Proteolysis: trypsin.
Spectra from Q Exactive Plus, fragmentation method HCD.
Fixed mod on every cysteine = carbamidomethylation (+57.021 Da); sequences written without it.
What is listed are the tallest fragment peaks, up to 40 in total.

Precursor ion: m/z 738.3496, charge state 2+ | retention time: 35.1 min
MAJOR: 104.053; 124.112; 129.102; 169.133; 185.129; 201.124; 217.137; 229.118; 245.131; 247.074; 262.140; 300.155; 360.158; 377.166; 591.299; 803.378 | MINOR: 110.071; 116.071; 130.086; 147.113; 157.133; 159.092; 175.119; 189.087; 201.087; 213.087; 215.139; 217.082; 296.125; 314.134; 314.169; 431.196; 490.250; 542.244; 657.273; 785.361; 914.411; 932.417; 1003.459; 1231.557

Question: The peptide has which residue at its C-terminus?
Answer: Lysine, symbol K.

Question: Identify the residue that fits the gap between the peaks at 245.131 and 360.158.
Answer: With a residue mass of 115.027, aspartate (D) matches the gap of 115.027.

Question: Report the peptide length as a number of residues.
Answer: The peptide has 13 residues.

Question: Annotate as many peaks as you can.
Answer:
147.113  y1
262.140  y2
377.166  y3
490.250  y4
591.299  y5
803.378  y7
932.417  y8
1003.459  y9
1231.557  y11
245.131  b2
360.158  b3
129.102  y1-18
130.086  y1-17
785.361  y7-18
914.411  y8-18
217.137  a2
157.133  LA-28 internal
185.129  LA internal
189.087  DT-28 internal
201.087  AE internal
201.124  DL-28 internal
213.087  PD internal
215.139  TL internal
217.082  DT internal
229.118  DL internal
247.074  MD internal
296.125  PDT-18 internal
300.155  DLA internal
314.134  PDT internal
314.169  LAE internal
431.196  MDLA internal
542.244  PDTLD internal
657.273  PDTLDD internal
104.053  imm. M

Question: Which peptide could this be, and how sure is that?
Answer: LMDLAEPDTLDDK (99%)